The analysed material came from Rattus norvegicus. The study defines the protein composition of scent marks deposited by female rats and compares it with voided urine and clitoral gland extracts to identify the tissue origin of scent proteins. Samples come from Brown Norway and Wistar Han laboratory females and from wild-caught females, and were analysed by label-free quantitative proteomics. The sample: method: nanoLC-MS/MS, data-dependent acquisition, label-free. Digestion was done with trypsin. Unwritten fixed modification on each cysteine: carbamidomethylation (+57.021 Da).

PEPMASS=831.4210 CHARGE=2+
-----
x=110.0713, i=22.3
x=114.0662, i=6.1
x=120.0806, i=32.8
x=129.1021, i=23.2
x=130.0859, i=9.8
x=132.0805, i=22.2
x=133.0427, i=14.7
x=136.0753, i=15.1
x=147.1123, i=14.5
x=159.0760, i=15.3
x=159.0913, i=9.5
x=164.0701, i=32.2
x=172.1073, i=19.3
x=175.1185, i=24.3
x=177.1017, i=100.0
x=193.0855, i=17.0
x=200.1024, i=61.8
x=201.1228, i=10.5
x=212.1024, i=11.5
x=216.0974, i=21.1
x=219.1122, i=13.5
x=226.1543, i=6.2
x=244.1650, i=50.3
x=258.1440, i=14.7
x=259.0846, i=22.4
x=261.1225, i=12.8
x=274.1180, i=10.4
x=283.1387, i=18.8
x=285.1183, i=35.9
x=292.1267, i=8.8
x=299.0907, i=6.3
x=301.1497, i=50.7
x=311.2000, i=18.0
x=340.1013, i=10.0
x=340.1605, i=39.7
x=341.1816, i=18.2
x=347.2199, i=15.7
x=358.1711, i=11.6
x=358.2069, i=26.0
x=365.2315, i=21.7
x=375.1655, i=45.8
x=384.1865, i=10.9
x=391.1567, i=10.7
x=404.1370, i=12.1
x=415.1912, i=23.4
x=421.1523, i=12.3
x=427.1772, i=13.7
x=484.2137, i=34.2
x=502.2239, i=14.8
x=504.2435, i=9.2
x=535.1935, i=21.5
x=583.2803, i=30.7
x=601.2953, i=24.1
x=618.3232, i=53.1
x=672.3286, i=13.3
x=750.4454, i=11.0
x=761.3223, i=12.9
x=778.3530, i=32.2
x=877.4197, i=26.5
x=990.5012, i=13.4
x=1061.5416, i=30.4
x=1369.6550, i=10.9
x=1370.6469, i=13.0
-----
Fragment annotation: 147.11 [y_1+] | 244.17 [y_2+] | 358.21 [y_3+] | 618.32 [y_5+] | 778.35 [y_6+] | 877.42 [y_7+] | 990.50 [y_8+] | 1061.54 [y_9+] | 200.10 [b_2+] | 301.15 [b_3+] | 358.17 [b_4+] | 415.19 [b_5+] | 502.22 [b_6+] | 601.30 [b_7+] | 672.33 [b_8+] | 129.10 [y_1-H2O+] | 130.09 [y_1-NH3+] | 226.15 [y_2-H2O+] | 341.18 [y_3-NH3+] | 504.24 [y_4-NH3+] | 761.32 [y_6-NH3+] | 283.14 [b_3-H2O+] | 340.16 [b_4-H2O+] | 484.21 [b_6-H2O+] | 583.28 [b_7-H2O+] | 172.11 [a_2+] | 159.08 [TG internal] | 201.12 [VT internal] | 212.10 [NP internal] | 216.10 [TGG internal] | 258.14 [VTG internal] | 261.12 [PY internal] | 375.17 [PYN internal] | 421.15 [CPY internal] | 535.19 [CPYN internal] | 133.04 [Imm-C(cam)] | 136.08 [Imm-Y]
Sequence: [+43.0058]-GVTGGSVAIVCPYNPK [0.90]
Modified residues: carbamylation on the N-terminus
Elemental formula: C72H116N20O23S
Monoisotopic mass: 1660.8243 Da
Precursor mass error: +1.9 ppm
Explained intensity: 63%
Bond coverage: 13 of 15
Protein match: Polymeric immunoglobulin receptor (Pigr, P15083)
Residues: 360-375
Taxon: Rattus norvegicus
Order not fixed by the main ion series: G1-V2, P12-Y13